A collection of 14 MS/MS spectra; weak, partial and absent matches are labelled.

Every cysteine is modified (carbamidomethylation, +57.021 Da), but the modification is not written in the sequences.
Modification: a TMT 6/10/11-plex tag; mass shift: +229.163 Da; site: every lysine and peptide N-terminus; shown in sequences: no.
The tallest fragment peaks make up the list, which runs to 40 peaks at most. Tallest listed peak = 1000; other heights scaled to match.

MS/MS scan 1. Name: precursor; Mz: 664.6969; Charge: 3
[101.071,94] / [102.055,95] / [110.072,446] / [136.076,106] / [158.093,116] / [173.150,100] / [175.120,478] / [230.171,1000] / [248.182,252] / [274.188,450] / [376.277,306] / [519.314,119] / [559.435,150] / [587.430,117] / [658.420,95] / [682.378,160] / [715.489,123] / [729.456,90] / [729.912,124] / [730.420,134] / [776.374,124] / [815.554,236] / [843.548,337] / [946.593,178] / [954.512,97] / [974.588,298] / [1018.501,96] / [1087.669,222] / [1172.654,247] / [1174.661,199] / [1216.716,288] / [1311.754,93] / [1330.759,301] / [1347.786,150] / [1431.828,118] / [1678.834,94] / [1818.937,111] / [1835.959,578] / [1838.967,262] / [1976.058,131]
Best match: KQQMLENQMEVR
Confidence: 0.99
Peak labels: imm. Q 101.071, imm. E 102.055, y1-17 158.093, y1 175.120, cleaved tag 230.171, y2 274.188, a1 559.435, b1 587.430, b2 715.489, b8(2+) 729.912, b8(2+)+i 730.420, y6 776.374, a3 815.554, b3 843.548, a4 946.593, b4 974.588, y8 1018.501, b5 1087.669, b6 1216.716, b7 1330.759

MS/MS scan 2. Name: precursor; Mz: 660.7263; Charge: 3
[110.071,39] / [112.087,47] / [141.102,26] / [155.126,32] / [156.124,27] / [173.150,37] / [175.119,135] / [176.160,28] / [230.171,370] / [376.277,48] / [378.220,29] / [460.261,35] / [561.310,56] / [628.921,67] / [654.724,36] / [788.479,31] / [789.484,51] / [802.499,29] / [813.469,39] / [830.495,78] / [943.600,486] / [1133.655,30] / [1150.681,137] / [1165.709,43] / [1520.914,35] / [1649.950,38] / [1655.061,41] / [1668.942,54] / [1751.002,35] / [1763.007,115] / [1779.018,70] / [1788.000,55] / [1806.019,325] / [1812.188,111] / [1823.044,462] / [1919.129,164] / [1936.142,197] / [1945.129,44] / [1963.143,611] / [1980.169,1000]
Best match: TETIRPASVYTKR
Confidence: 0.90
Peak labels: imm. R-17 112.087, y1 175.119, cleaved tag 230.171, b2 460.261, b3 561.310, precursor-18(3+) 654.724, a5 802.499, b5-17 813.469, b5 830.495, y8-17 1133.655, y8 1150.681, y11 1520.914, y12 1649.950, precursor 1980.169

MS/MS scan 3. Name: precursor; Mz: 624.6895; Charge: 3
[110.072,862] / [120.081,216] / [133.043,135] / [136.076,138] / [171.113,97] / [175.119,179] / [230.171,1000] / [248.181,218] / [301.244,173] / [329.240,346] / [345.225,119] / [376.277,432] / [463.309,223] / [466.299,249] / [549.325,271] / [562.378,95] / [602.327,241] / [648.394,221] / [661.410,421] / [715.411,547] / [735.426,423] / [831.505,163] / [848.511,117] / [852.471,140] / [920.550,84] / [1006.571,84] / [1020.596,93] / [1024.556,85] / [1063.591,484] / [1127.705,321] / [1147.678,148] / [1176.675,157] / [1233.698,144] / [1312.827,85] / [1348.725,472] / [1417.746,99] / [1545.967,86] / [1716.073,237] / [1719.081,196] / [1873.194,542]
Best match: VYGVSLATHLQELGR
Confidence: 0.99
Peak labels: imm. H 110.072, imm. Y 136.076, y1 175.119, cleaved tag 230.171, a1 301.244, b1 329.240, y3 345.225, b3 549.325, y5 602.327, b4 648.394, y6 715.411, b5 735.426, b6 848.511, y7 852.471, b8 1020.596, y9 1024.556

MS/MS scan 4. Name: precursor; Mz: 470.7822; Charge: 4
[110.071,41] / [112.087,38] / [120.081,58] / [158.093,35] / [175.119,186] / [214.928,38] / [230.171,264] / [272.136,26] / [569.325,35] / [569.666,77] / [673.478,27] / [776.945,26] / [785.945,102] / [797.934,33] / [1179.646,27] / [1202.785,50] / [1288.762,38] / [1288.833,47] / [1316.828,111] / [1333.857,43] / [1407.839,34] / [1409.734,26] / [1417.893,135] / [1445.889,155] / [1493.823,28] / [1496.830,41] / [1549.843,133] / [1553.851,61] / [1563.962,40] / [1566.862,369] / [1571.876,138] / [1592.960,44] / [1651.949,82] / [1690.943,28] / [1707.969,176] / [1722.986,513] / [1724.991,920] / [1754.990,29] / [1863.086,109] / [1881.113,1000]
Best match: NKSGKNQFNR
Confidence: 0.90
Peak labels: imm. R-17 112.087, imm. F 120.081, y1-17 158.093, y1 175.119, cleaved tag 230.171, y2-17 272.136, a2 673.478, y8 1179.646, b5 1202.785, a6 1288.833, b6 1316.828

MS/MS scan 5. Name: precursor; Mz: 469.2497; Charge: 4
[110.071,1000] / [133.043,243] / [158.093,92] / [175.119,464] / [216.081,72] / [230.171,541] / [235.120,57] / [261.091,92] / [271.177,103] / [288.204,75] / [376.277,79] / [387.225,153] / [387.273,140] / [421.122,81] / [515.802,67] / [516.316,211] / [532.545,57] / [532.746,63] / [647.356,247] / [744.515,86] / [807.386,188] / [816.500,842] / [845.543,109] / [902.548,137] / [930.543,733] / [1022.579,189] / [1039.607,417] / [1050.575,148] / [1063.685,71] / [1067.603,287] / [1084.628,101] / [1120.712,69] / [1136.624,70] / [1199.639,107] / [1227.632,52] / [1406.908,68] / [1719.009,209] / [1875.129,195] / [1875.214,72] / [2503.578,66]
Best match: NKDNHCMEVIR
Confidence: 0.99
Peak labels: imm. H 110.071, imm. C(cam) 133.043, y1-17 158.093, y1 175.119, cleaved tag 230.171, ME internal 261.091, y2-17 271.177, y2 288.204, y3 387.273, CME internal 421.122, y4 516.316, y5 647.356, y6 807.386, b3 816.500, a4 902.548, b4 930.543, a5 1039.607, b5-17 1050.575, b5 1067.603, a6 1199.639, b6 1227.632

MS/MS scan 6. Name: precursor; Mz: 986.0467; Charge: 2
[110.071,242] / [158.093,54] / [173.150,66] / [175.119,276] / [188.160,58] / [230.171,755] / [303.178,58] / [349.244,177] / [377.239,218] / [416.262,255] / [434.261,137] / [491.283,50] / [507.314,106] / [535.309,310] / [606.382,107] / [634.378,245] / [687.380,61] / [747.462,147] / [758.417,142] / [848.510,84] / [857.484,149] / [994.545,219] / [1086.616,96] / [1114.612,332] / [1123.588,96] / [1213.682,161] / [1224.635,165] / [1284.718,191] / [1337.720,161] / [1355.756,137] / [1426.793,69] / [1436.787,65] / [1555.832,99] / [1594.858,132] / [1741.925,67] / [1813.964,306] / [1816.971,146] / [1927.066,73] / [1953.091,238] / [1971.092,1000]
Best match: FGTVLTEHVAAAELGAR
Confidence: 0.99
Peak labels: imm. H 110.071, y1-17 158.093, y1 175.119, cleaved tag 230.171, y3 303.178, a1 349.244, b1 377.239, y4 416.262, b2 434.261, a3 507.314, b3 535.309, a4 606.382, b4 634.378, y7 687.380, b5 747.462, y8 758.417, b6 848.510, y9 857.484, y10 994.545, a8 1086.616, b8 1114.612, y11 1123.588, b9 1213.682, y12 1224.635, b10 1284.718, y13 1337.720, b11 1355.756, b12 1426.793, y14 1436.787, b13 1555.832, y16 1594.858, precursor 1971.092

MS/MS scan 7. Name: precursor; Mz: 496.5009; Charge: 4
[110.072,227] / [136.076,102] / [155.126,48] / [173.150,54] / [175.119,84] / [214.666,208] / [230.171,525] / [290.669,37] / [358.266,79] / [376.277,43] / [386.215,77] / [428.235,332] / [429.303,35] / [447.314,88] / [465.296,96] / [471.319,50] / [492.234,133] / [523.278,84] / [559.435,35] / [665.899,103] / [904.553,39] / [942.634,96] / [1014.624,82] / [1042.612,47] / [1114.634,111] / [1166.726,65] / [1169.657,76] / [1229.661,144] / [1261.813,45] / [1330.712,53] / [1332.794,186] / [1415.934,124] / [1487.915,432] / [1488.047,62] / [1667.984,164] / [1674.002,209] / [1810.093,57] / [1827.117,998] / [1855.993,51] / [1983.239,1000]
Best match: M(+15.99)DPTDAKYHM(+15.99)QR
Confidence: 0.60
Peak labels: imm. H 110.072, imm. Y 136.076, y1 175.119, cleaved tag 230.171, y3-64 386.215, b2-64 428.235, b2 492.234, y4-64 523.278, y7-64 1114.634, b7-64 1169.657, y8-64 1229.661, y9-64 1330.712

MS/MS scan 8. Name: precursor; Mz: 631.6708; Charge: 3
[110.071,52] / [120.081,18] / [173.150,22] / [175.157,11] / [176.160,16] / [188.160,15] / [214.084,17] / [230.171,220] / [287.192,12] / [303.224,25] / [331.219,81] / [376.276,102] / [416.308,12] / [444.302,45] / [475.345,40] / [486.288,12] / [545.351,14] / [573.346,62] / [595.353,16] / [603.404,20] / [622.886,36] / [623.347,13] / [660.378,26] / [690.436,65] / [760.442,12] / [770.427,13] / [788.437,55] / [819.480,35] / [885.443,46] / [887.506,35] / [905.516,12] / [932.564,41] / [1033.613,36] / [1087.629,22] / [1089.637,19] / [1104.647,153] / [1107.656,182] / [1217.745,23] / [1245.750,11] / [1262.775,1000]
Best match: QQHFDVQQYNK
Confidence: 0.90
Peak labels: imm. H 110.071, imm. F 120.081, cleaved tag 230.171, y1 376.276, b2 486.288, a3 595.353, b3 623.347, b5 885.443

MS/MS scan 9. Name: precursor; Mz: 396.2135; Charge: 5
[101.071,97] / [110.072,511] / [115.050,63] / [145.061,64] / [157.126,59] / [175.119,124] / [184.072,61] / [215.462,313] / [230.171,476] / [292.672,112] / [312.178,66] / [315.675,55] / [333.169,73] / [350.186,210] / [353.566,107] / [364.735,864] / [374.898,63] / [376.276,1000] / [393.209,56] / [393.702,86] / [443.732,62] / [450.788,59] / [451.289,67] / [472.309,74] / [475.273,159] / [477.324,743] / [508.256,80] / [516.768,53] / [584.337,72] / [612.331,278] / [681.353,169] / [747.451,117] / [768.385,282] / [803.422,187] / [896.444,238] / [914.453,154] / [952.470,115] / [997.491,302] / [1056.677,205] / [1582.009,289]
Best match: ASSHSSQTQGGGSVTK
Confidence: 0.99
Peak labels: imm. Q 101.071, imm. H 110.072, GG internal 115.050, GS internal 145.061, cleaved tag 230.171, b5(2+) 350.186, y1 376.276, b6(2+) 393.702, b3 475.273, y2 477.324, b8(2+) 508.256, a4 584.337, b4 612.331, b5-18 681.353, b6-18 768.385, b7-18 896.444, b7 914.453, b8-18 997.491

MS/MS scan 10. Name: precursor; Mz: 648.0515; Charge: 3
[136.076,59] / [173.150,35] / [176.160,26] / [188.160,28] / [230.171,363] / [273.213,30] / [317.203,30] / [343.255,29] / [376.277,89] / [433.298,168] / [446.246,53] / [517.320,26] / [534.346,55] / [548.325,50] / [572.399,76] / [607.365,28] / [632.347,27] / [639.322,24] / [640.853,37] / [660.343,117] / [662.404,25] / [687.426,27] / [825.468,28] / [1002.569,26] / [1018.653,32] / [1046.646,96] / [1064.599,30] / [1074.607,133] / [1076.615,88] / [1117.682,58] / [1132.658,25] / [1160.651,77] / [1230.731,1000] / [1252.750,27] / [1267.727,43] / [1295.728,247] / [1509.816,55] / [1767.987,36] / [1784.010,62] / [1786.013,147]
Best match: IM(+15.99)KAQAYQTGK
Confidence: 0.99
Peak labels: imm. Y 136.076, cleaved tag 230.171, b1 343.255, y1 376.277, y2 433.298, y3-17 517.320, y3 534.346, y4 662.404, y5 825.468, a5 1018.653, b5 1046.646, b6 1117.682

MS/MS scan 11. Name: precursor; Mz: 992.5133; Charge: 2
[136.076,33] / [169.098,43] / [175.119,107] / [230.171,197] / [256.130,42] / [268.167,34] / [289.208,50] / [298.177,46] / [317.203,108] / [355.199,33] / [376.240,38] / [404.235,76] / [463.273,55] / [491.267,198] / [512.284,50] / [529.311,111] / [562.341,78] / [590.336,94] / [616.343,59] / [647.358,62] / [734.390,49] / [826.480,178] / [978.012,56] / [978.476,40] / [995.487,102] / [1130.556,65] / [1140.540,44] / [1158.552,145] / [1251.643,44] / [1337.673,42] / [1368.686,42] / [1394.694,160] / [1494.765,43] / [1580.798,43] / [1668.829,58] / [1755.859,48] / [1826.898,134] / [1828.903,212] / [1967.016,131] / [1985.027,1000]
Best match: SSSVGSSSSYPISPAVSR
Confidence: 0.99
Peak labels: imm. Y 136.076, PA internal 169.098, y1 175.119, cleaved tag 230.171, SPA internal 256.130, PAV internal 268.167, a1 289.208, PIS internal 298.177, b1 317.203, SPAV internal 355.199, a2 376.240, b2 404.235, a3 463.273, b3 491.267, y5-17 512.284, y5 529.311, a4 562.341, b4 590.336, y6 616.343, b5 647.358, b6 734.390, y8 826.480, b9 995.487, a10 1130.556, b10-18 1140.540, b10 1158.552, y13 1337.673, b12 1368.686, y14 1394.694, y16 1580.798

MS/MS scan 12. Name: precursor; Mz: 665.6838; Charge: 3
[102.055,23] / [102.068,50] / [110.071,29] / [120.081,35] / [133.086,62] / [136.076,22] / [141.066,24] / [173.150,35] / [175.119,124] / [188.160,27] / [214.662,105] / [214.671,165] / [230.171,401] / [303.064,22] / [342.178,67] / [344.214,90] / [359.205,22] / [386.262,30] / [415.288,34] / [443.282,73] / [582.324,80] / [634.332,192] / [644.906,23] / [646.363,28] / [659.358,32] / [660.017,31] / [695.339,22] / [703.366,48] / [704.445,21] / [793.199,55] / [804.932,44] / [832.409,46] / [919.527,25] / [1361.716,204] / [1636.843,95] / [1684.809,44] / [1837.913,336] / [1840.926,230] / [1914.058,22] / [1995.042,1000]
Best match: NVMEEGKDFQPSR
Confidence: 0.99
Peak labels: imm. E 102.055, imm. F 120.081, y1 175.119, cleaved tag 230.171, y3-17 342.178, b1 344.214, y3 359.205, a2 415.288, b2 443.282, y8(2+) 582.324, y5 634.332, EGKD internal 659.358, b4 703.366, b5 832.409, b8 1361.716, b10 1636.843, precursor 1995.042

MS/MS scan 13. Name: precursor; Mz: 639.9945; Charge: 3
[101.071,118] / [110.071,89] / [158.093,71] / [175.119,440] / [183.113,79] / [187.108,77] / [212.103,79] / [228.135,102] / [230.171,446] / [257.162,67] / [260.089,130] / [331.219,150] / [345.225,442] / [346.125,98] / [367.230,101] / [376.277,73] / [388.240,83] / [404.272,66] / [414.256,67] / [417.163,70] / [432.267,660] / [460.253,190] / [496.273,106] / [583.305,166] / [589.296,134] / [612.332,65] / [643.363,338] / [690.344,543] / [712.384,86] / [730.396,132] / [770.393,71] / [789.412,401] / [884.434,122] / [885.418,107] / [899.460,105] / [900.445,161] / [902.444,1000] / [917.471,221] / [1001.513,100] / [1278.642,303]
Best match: TTPNSGDVQVTEDAVR
Confidence: 0.99
Peak labels: imm. Q 101.071, y1-17 158.093, y1 175.119, PN internal 212.103, VQ internal 228.135, cleaved tag 230.171, y2-17 257.162, SGD internal 260.089, b1 331.219, y3 345.225, TED internal 346.125, a2 404.272, b2-18 414.256, TEDA internal 417.163, b2 432.267, y4 460.253, y5 589.296, b4 643.363, y6 690.344, b5-18 712.384, b5 730.396, b6-17 770.393, y7 789.412, b7-18 884.434, b7-17 885.418, y8-18 899.460, y8-17 900.445, b7 902.444, y8 917.471, b8 1001.513

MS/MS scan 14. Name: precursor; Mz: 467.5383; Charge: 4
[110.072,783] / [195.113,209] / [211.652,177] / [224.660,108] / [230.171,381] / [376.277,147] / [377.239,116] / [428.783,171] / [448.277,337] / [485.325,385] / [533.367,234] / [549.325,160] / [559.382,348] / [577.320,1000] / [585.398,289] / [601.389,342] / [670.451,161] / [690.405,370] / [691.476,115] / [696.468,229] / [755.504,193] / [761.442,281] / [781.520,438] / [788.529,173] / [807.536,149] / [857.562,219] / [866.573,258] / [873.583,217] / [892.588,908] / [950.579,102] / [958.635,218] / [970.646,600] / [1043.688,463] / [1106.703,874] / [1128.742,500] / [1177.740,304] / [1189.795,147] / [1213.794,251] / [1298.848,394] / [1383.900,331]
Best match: FAELAHLVRPQK
Confidence: 0.99
Peak labels: imm. H 110.072, cleaved tag 230.171, y1 376.277, b1 377.239, y5(2+) 428.783, b2 448.277, y6(2+) 485.325, a3 549.325, b3 577.320, y3 601.389, b4 690.405, b5 761.442, y7 1106.703, y8 1177.740

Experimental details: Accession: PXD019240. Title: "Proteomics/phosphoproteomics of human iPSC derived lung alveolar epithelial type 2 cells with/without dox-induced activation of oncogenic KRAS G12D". Organism: Homo sapiens. Protein cleavage by trypsin. The spectra were recorded on Q Exactive HF-X. Where isotope peaks gave a fragment's charge, it was converted to its singly charged m/z.